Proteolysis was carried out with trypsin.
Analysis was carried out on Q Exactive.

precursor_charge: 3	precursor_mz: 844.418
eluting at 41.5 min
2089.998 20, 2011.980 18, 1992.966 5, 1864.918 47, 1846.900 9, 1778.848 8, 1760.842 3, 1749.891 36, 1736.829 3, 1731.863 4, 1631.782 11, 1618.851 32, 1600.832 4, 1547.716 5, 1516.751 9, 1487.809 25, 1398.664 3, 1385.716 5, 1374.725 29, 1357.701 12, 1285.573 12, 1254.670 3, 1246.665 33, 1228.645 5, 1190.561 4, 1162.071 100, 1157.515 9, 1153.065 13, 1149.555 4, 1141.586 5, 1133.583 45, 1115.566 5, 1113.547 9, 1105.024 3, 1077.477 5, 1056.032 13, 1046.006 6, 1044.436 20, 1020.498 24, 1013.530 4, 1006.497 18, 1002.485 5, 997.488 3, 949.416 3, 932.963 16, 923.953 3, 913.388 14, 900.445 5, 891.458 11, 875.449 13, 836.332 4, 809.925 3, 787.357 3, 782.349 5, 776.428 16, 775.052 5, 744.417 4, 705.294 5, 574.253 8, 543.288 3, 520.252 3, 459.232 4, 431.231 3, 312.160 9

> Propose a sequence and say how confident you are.
AHPDVFN[Deamidated]MMLQILEDGRLTDSK, 0.99

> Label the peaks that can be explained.
y7+ (776.428), y8+ (891.458), y9+ (1020.498), y10+ (1133.583), y11+ (1246.665), y12+ (1374.725), y13+ (1487.809), y14+ (1618.851), y14++ (809.925), y15+ (1749.891), y15++ (875.449), y16+ (1864.918), y16++ (932.963), y17+ (2011.980), y17++ (1006.497), y18++ (1056.032), y19++ (1113.547), y20++ (1162.071), y20+++ (775.052), b5+ (520.252), b7+ (782.349), b8+ (913.388), b9+ (1044.436), b10+ (1157.515), b11+ (1285.573), b12+ (1398.664), b20++ (1149.555), y9-H2O+ (1002.485), y10-H2O+ (1115.566), y11-H2O+ (1228.645), y12-NH3+ (1357.701), y14-H2O+ (1600.832), y16-H2O+ (1846.900), y16-H2O++ (923.953), y17-H2O++ (997.488), y19-NH3++ (1105.024), y20-H2O++ (1153.065), internal PDVFN[Deamidated] (574.253), internal PDVFN[Deamidated]M (705.294)